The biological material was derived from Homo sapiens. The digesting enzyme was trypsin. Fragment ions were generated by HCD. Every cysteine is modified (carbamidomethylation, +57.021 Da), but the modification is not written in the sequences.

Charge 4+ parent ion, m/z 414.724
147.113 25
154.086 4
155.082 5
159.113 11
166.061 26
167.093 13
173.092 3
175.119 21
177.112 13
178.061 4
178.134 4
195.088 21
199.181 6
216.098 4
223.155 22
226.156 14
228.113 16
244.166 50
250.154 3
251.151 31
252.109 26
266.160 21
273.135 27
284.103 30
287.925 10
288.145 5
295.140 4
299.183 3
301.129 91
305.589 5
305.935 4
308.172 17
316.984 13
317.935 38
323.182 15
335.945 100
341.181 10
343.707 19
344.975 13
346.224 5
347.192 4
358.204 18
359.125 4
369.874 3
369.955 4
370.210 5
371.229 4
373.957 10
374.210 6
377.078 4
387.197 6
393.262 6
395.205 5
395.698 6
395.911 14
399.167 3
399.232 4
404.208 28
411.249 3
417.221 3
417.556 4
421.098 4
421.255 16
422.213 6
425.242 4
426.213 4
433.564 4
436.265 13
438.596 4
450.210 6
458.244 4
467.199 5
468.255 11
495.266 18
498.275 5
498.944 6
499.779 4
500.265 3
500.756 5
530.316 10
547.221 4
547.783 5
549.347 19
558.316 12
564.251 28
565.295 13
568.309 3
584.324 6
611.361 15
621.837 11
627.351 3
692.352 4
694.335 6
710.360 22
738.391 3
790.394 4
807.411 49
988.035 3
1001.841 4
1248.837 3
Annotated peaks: 147.113: y1; 244.166: y2; 358.204: y3; 495.266: y4; 710.360: y6; 807.411: y7; 404.208: y7 2+; 468.255: y8 2+; 565.295: y10 2+; 621.837: y11 2+; 498.275: y13 3+; 373.957: y13 4+; 301.129: b2; 584.324: b5; 425.242: b7 2+; 433.564: b11 3+; 226.156: y2-H2O; 341.181: y3-NH3; 692.352: y6-H2O; 395.205: y7-H2O 2+; 395.698: y7-NH3 2+; 738.391: y13-NH3 2+; 273.135: a2; 308.172: int LGH; 323.182: int GHK; 421.255: int HLLG; 436.265: int LGHK; 450.210: int PSQH; 467.199: int SQHN; 564.251: int PSQHN; 374.210: y13 4+ isotope
Candidate peptides: {"YHLLGHKPSQHNPK": "99%"}
Modified residues: none | Chemical formula: C75H114N24O19 | Monoisotopic mass: 1654.8692 Da | Bonds covered: 12 of 13 | From protein: Ubiquitin carboxyl-terminal hydrolase 30 (USP30, Q70CQ3) | Protein positions: 356-369 | Observed mass: 1654.867 Da